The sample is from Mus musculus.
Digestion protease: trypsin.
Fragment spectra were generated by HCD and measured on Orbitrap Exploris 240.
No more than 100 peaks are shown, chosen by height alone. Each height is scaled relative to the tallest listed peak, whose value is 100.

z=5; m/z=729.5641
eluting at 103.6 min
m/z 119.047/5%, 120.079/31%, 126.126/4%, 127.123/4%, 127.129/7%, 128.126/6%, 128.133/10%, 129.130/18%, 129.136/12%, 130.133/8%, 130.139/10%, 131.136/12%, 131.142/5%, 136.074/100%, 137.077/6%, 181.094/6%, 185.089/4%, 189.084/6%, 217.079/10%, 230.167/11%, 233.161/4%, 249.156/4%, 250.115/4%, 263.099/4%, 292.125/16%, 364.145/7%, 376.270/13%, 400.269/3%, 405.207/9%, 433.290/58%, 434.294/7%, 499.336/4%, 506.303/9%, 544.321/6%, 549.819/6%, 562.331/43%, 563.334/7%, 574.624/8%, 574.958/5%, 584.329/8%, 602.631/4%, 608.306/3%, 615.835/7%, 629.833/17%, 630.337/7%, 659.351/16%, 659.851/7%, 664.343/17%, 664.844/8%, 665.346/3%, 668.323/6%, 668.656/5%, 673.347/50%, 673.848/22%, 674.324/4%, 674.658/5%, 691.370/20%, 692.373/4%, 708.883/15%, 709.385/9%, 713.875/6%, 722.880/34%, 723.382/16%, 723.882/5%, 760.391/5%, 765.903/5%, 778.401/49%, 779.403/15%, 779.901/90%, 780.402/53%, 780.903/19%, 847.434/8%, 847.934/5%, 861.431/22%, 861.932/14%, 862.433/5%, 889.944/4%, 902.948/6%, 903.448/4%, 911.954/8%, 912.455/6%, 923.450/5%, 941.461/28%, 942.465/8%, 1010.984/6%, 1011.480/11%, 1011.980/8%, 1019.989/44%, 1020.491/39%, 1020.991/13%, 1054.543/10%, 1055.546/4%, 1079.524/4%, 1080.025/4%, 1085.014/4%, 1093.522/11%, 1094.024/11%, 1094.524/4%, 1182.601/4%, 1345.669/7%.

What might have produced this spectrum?
[TMT6plex]-GLVLRNESC[Carbamidomethyl]SVNYTTDFIYQLYSEEGK[TMT6plex]
Certainty: 99%

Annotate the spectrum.
120.079 immonium F, 126.126 reporter ion, 127.123 reporter ion, 127.129 reporter ion, 128.126 reporter ion, 128.133 reporter ion, 129.130 reporter ion, 129.136 reporter ion, 130.133 reporter ion, 130.139 reporter ion, 131.136 reporter ion, 131.142 reporter ion, 136.074 immonium Y, 137.077 immonium Y isotope, 189.084 internal ES-CO, 217.079 internal ES, 230.167 whole tag, 263.099 internal DF, 292.125 internal YQ, 364.145 internal TDF, 376.270 y(1)+, 400.269 b(2)+, 405.207 internal IYQ, 433.290 y(2)+, 434.294 y(2)+ isotope, 499.336 b(3)+, 506.303 b(7)++, 544.321 y(3)-H2O+, 549.819 b(8)++, 562.331 y(3)+, 563.334 y(3)+ isotope, 629.833 b(9)++, 630.337 b(9)++ isotope, 664.343 b(10)-H2O++, 664.844 b(10)-H2O++ isotope, 665.346 b(10)-H2O++ 2nd isotope, 673.347 b(10)++, 673.848 b(10)++ isotope, 691.370 y(4)+, 692.373 y(4)+ isotope, 713.875 b(11)-H2O++, 722.880 b(11)++, 723.382 b(11)++ isotope, 723.882 b(11)++ 2nd isotope, 760.391 y(5)-H2O+, 778.401 y(5)+, 779.403 y(5)+ isotope, 779.901 b(12)++, 780.402 b(12)++ isotope, 780.903 b(12)++ 2nd isotope, 861.431 b(13)++, 861.932 b(13)++ isotope, 862.433 b(13)++ 2nd isotope, 902.948 b(14)-H2O++, 903.448 b(14)-H2O++ isotope, 911.954 b(14)++, 912.455 b(14)++ isotope, 923.450 y(6)-H2O+, 941.461 y(6)+, 942.465 y(6)+ isotope, 1010.984 b(16)-H2O++, 1011.480 b(16)-H2O++ isotope, 1011.980 b(16)-H2O++ 2nd isotope, 1019.989 b(16)++, 1020.491 b(16)++ isotope, 1020.991 b(16)++ 2nd isotope, 1054.543 y(7)+, 1055.546 y(7)+ isotope, 1085.014 b(17)-NH3++, 1093.522 b(17)++, 1094.024 b(17)++ isotope, 1094.524 b(17)++ 2nd isotope, 1182.601 y(8)+, 1345.669 y(9)+

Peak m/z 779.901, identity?
m/z 779.901 corresponds to b(12)++, i.e. the first 12 residues (GLVLRNESCSVN), charge 2+.

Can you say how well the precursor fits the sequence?
Since the calculated m/z is 729.5729, the error works out to -12.1 ppm.